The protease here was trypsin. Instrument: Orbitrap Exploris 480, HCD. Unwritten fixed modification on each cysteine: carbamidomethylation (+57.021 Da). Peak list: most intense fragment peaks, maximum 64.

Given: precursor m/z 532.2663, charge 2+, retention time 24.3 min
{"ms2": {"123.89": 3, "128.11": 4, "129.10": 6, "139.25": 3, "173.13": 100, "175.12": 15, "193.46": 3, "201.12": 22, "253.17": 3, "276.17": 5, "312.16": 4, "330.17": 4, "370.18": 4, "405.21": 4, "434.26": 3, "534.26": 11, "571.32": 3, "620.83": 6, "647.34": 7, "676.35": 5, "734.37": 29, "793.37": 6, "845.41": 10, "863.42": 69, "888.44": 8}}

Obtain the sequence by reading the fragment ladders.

Neutral mass 1062.518 Da (precursor m/z 532.2663, 2+).

y ions: C-terminus first, starting mass water plus a proton (19.018):
y1 175.12: +156.10 = R
y2 276.17: +101.05 = T
y3 405.21: +129.04 = E
y4 534.26: +129.05 = E
y5 647.34: +113.08 = L/I
y6 734.37: +87.03 = S
y7 863.42: +129.05 = E
Going from the last y ion to the whole peptide (MH+): 200.11 = a gap, perhaps L/I + S, or T + V

b series, read from the N-terminus, starting from a proton (1.007):
b2 201.12: +200.11 = a gap, perhaps L/I + S, or T + V
b3 330.17: +129.05 = E

Result: <200.11>ESLEETR, incomplete where a mass is shown. Any L could be I.

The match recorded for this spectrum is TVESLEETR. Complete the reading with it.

Gap 200.11 -> TV (200.116)
The whole peptide comes to 1062.519 Da, against 1062.518 measured.

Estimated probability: 99%
Ion assignments:
175.12,y(1)
276.17,y(2)
405.21,y(3)
534.26,y(4)
647.34,y(5)
734.37,y(6)
863.42,y(7)
201.12,b(2)
330.17,b(3)
845.41,y(7)-H2O
312.16,b(3)-H2O
173.13,a(2)